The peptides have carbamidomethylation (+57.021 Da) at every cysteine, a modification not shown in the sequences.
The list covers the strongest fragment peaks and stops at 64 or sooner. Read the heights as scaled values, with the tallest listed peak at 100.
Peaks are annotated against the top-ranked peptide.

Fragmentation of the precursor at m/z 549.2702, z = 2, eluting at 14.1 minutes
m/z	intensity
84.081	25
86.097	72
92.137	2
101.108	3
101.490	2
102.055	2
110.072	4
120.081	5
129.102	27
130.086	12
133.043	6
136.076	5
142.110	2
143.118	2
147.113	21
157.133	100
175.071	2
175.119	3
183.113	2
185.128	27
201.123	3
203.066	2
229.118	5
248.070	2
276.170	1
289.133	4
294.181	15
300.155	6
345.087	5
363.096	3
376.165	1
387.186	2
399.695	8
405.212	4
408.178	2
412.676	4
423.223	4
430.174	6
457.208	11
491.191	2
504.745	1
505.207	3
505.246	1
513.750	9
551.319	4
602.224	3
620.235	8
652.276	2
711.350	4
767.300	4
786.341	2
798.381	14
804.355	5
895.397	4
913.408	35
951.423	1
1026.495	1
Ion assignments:
147.113	y1 +K
294.181	y2 +F
423.223	y3 +E
551.319	y4 +K
711.350	y5 +C
798.381	y6 +S
399.695	y6++
913.408	y7 +D
457.208	y7++
1026.495	y8 +L
513.750	y8++
185.128	b2 +AL
300.155	b3 +D
387.186	b4 +S
804.355	b7 +CKE
951.423	b8 +F
129.102	y1-H2O
130.086	y1-NH3
276.170	y2-H2O
405.212	y3-H2O
895.397	y7-H2O
504.745	y8-H2O++
786.341	b7-H2O
157.133	a2
175.071	internal DS-CO
201.123	internal LD-CO
203.066	internal DS
229.118	internal LD
248.070	internal SC
289.133	internal CK
345.087	internal DSC-H2O
363.096	internal DSC
376.165	internal SCK
491.191	internal DSCK
505.207	internal SCKE
84.081	imm. K-NH3
86.097	imm. L/I
101.108	imm. K
102.055	imm. E
120.081	imm. F
133.043	imm. C(cam)
505.246	y8-H2O++ iso1
Proposed peptide: ALDSCKEFK
Certainty: very strong
PTMs: only the fixed ones; Molecular formula: C47H76N12O16S; Share of listed intensity explained: 90%; Bond coverage: 8 of 8; Order not fixed by the main ion series: none

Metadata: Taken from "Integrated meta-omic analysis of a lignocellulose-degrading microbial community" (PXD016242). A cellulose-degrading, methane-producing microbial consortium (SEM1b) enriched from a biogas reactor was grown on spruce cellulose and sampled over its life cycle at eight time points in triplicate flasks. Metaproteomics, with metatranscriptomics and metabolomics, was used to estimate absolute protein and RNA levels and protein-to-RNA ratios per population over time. Conditions of this sample: organism: SEM1b microbial consortium (Ruminiclostridium thermocellum, Coprothermobacter proteolyticus, Methanothermobacter thermautotrophicus and others); material: cells from culture; medium: spruce cellulose medium; time: 23 h. Proteins were cut into peptides with trypsin. Mass spectrometer Q Exactive, fragmentation HCD.